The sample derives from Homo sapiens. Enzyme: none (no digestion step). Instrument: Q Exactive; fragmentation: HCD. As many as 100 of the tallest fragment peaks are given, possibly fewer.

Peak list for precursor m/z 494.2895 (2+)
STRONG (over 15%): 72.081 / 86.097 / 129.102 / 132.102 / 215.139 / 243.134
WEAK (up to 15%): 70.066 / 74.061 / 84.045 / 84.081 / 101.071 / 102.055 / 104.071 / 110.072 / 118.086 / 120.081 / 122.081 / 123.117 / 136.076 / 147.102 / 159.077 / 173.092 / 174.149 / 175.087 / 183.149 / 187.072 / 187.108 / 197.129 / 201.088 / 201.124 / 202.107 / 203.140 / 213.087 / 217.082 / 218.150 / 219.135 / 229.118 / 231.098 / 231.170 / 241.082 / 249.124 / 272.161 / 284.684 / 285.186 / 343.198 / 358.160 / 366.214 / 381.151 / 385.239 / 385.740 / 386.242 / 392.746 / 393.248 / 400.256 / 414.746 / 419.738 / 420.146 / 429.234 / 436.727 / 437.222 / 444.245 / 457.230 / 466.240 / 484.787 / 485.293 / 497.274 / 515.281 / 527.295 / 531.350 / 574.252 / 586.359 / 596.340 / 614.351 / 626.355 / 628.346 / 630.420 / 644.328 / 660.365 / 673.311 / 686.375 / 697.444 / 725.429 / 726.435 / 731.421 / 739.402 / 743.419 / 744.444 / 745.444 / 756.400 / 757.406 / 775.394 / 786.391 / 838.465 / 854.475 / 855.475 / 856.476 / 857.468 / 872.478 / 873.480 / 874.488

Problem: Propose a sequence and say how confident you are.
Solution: LEDVKTAVL, 0.99

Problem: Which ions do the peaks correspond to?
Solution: 72.081 (imm. V) | 74.061 (imm. T) | 84.045 (imm. E-H2O) | 84.081 (imm. K-NH3) | 86.097 (imm. L/I) | 102.055 (imm. E) | 132.102 (y1) | 173.092 (internal TA) | 215.139 (a2) | 231.170 (y2) | 243.134 (b2) | 272.161 (internal TAV) | 343.198 (internal DVK) | 358.160 (b3) | 400.256 (internal VKTA) | 419.738 (b8-H2O++) | 429.234 (y8-NH3++) | 444.245 (internal DVKT) | 457.230 (b4) | 531.350 (y5) | 630.420 (y6) | 686.375 (b6) | 739.402 (b7-H2O) | 745.444 (y7) | 757.406 (b7) | 838.465 (b8-H2O) | 856.476 (b8) | 857.468 (y8-NH3) | 874.488 (y8)

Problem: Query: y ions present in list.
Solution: y1, y2, y5, y6, y7 and y8.

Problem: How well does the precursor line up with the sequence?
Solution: The error is -0.4 ppm relative to the theoretical m/z of 494.2897.

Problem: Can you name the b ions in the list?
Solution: b2, b3, b4, b6, b7 and b8.